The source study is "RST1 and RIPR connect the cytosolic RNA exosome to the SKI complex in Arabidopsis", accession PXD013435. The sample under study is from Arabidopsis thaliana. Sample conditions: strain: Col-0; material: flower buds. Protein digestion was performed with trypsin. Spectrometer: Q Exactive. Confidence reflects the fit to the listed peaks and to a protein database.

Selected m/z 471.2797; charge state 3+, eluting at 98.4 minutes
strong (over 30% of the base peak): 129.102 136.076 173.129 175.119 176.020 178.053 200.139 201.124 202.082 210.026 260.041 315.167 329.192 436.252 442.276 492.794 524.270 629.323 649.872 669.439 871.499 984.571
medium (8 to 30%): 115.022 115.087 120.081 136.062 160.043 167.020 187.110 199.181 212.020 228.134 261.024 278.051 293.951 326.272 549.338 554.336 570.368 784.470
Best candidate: ISNIISDVKIPGR
Est. probability: 0.99
Modifications: none; Formula: C62H110N18O19; Calculated mass: 1410.8195 Da; Observed mass: 1410.817 Da; Residues the ladder does not order: P11-G12
Fragment annotation: y1 = 175.119, y3 = 329.192, y4 = 442.276, y5 = 570.368, y6 = 669.439, y7 = 784.470, y8 = 871.499, y8^2 = 436.252, y9 = 984.571, y9^2 = 492.794, y10^2 = 549.338, y12^2 = 649.872, b2 = 201.124, b3 = 315.167, a2 = 173.129, NI-CO internal = 200.139, SN internal = 202.082, NI internal = 228.134